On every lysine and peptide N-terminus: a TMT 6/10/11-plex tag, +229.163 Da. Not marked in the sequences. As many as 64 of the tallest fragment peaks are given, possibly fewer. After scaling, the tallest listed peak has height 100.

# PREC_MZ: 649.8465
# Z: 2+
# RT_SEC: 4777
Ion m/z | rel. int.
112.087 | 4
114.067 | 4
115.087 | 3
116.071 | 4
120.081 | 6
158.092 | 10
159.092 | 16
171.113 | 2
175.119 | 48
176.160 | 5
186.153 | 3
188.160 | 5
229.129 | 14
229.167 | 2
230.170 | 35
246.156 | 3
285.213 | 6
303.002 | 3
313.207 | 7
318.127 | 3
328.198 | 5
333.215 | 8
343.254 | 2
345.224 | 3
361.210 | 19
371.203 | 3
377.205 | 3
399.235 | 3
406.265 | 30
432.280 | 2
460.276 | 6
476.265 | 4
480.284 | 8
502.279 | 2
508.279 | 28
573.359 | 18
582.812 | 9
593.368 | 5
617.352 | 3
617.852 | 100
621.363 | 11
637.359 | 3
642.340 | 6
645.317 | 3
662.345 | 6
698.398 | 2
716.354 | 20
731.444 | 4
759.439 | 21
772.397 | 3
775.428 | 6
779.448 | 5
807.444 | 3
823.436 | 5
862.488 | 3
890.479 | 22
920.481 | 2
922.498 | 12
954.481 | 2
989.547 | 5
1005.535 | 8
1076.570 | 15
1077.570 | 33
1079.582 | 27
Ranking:
#1 M[+15.9949]FLWMVAR (firm, 99%)
Modifications: oxidation on M1
Elemental formula: C58[13C]4H96N13[15N]O12S2
Calculated mass: 1297.6878 Da
Precursor error: -7.2 ppm
Share of listed intensity explained: 54%
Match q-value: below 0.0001
Neutral mass: 1297.678 Da
Peaks accounted for:
112.087,imm. R-NH3
120.081,imm. F
158.092,y1-NH3
159.092,imm. W
175.119,y1
229.129,y2-NH3
230.170,intact tag
246.156,y2
328.198,y3-NH3
345.224,y3
377.205,b1
460.276,b2-CH4SO
476.265,y4
573.359,b3-CH4SO
617.852,p-CH4SO++
637.359,b3
645.317,y5-NH3
662.345,y5
759.439,b4-CH4SO
775.428,y6
823.436,b4
890.479,b5-CH4SO
922.498,y7
954.481,b5
989.547,b6-CH4SO

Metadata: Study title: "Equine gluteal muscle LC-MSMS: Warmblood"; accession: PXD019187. The sample under study is from Equus caballus. Snap-frozen gluteal muscle in RIPA buffer; FASP trypsin digest; C18 desalting; TMT10 labelling, pooled; OFFGEL fractionation into 12 fractions; EASY-nLC 1200 C18 nano-LC; Q Exactive HF-X, top 20 HCD. Sample conditions: strain: Warmblood; material: gluteus medius muscle; mixed groups: myofibrillar myopathy and control horses in one TMT10 set; extract: RIPA buffer protein extract, tryptic peptides. The peptides come from proteins digested with trypsin.